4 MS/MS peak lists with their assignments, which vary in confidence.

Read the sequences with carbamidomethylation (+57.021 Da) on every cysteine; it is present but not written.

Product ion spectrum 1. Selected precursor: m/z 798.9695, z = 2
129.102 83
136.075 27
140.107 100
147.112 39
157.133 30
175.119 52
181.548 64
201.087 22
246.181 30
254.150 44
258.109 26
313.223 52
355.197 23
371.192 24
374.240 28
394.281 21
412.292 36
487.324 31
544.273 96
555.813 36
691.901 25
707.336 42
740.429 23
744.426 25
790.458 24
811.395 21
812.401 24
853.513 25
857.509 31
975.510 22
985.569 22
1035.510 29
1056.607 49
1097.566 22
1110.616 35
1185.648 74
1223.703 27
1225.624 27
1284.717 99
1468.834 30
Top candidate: KK[Propionyl]VEAQLQELQVK
Estimated confidence: 70%
Close rivals: K[Propionyl]KVEAQLQELQVK (20%)
Precursor neutral mass: 1595.924 Da
Peak identities, taking the likeliest candidate:
y1 147.112
y2 246.181
y3 374.240
y4 487.324
y6 744.426
y7 857.509
y8 985.569
y9 1056.607
y10 1185.648
y11 1284.717
y12 1468.834
b2 313.223
b3 412.292
b6 740.429
b7 853.513
b9 1110.616
b9(2+) 555.813
b10 1223.703
y1-18 129.102
b3-18 394.281
prec-17(2+) 790.458
int(EA) 201.087
int(QE) 258.109
int(LQE) 371.192

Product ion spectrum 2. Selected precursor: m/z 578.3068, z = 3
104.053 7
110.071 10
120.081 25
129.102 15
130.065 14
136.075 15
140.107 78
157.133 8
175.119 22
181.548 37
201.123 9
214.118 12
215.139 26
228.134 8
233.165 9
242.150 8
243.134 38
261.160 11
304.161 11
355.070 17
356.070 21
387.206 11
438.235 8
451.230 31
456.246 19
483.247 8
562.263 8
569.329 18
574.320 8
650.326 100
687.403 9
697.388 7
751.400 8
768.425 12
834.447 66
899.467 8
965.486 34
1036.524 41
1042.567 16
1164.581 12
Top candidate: LEVNLQAMK[Propionyl]AQFER
Estimated confidence: 90%
Modified residues: propionylation on K9
Monoisotopic mass: 1731.8978 Da
Precursor error: +0.4 ppm
Share of listed intensity explained: 66%
Precursor neutral mass: 1731.899 Da
Peak identities:
y1 175.119
y2 304.161
y3 451.230
y5 650.326
y6 834.447
y7 965.486
y7(2+) 483.247
y8 1036.524
y9 1164.581
b2 243.134
b4 456.246
b5 569.329
b6 697.388
b7 768.425
b8 899.467
y4-17 562.263
b4-18 438.235
b7-17 751.400
a2 215.139
int(VN) 214.118
int(NL) 228.134
int(LQ) 242.150
int(AMK[Propionyl]) 387.206
imm(M) 104.053
imm(F) 120.081

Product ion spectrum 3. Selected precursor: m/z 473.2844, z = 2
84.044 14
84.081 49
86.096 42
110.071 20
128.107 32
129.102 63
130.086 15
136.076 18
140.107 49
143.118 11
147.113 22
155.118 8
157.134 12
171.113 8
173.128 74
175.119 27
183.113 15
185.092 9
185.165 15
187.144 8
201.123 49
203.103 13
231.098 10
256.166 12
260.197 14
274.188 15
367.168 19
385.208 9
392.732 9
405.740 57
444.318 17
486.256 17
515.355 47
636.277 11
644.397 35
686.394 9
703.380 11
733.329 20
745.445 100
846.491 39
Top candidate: VTTEAK[Propionyl]LK
Estimated confidence: 90%
Modified residues: propionylation on K6
Monoisotopic mass: 944.5542 Da
Precursor error: -0.0 ppm
Share of listed intensity explained: 65%
Precursor neutral mass: 944.554 Da
Peak identities:
y1 147.113
y2 260.197
y3 444.318
y4 515.355
y5 644.397
y6 745.445
y7 846.491
b2 201.123
y1-18 129.102
y1-17 130.086
b2-18 183.113
a2 173.128
int(TT-18) 185.092
int(TT) 203.103
int(TE) 231.098
int(AK[Propionyl]) 256.166
int(EAK[Propionyl]) 385.208
int(TEAK[Propionyl]) 486.256
imm(E-18) 84.044
imm(K-17) 84.081
imm(L/I) 86.096

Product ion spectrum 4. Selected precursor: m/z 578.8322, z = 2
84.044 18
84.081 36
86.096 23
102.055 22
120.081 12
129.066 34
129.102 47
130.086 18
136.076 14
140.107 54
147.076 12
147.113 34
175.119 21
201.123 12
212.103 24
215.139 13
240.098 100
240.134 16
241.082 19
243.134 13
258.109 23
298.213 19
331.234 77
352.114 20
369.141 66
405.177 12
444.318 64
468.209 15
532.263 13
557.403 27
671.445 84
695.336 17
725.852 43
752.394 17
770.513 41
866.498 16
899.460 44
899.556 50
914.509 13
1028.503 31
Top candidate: EQEVNILK[Propionyl]K
Estimated confidence: 90%
Modified residues: propionylation on K8
Monoisotopic mass: 1155.6499 Da
Precursor error: -0.1 ppm
Share of listed intensity explained: 65%
Precursor neutral mass: 1155.650 Da
Peak identities:
y1 147.113
y2 331.234
y3 444.318
y4 557.403
y5 671.445
y6 770.513
y7 899.556
b2 258.109
y1-18 129.102
y1-17 130.086
b2-18 240.098
b2-17 241.082
b3-18 369.141
b4-18 468.209
b6-18 695.336
a1 102.055
int(LK[Propionyl]) 298.213
imm(E-18) 84.044
imm(K-17) 84.081
imm(L/I) 86.096

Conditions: Organisms in this study: Escherichia coli and Homo sapiens. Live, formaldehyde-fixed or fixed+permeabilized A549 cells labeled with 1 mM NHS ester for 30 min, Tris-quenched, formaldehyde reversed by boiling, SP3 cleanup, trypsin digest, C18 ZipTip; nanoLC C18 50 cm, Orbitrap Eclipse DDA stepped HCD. The sample: strain: A549; material: cells; treatment: 4% formaldehyde fixation; dose: 1 mM labeling reagent; time: 30 min labeling; medium: Ham's F-12K with 10% FBS. Enzymatic digestion was performed using trypsin. Peptides were fragmented with HCD and the spectra were recorded on Orbitrap Eclipse.